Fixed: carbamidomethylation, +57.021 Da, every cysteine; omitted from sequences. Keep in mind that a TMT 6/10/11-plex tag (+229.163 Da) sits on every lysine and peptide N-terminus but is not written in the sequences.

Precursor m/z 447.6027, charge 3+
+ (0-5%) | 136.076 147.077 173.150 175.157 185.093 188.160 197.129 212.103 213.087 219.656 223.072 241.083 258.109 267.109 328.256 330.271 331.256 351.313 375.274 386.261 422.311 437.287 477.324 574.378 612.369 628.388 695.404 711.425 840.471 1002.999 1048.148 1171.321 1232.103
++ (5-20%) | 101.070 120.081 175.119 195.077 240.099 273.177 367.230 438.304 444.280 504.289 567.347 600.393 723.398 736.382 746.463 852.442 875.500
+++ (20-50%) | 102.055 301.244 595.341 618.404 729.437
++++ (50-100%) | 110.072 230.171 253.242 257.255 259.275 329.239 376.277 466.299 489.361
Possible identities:
1. VHEQELK	99%
Theoretical neutral mass: 1339.7865 Da; Precursor error: -0.2 ppm; Matched intensity: 67%; Bond coverage: 6 of 6; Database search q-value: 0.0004; Measured neutral mass: 1339.786 Da
Fragment matches: y1 (376.277), y2 (489.361), y3 (618.404), y4 (746.463), y5 (875.500), b1 (329.239), b2 (466.299), b3 (595.341), b4 (723.398), b5 (852.442), y3-H2O (600.393), y4-NH3 (729.437), a1 (301.244), a2 (438.304), a3 (567.347), a4 (695.404), internal-EQ-H2O (240.099), internal-EQ (258.109), internal-HE (267.109), Q immonium (101.070), E immonium (102.055), H immonium (110.072), intact tag (230.171)

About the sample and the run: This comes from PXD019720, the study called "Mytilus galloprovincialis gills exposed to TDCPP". Source species: Mytilus galloprovincialis. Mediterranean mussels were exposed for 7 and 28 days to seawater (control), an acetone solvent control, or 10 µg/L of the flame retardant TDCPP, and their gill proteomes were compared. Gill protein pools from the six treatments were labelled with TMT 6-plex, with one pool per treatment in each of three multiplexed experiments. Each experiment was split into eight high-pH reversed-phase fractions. Experimental condition: run type: fraction series; material: gills; mixed conditions: control, solvent control (acetone) and TDCPP 10 µg/L at 7 and 28 days; extract: high pH reversed-phase peptide fraction; fraction: fraction 3. Proteins were cut into peptides with trypsin. MS instrument: LTQ Orbitrap Elite.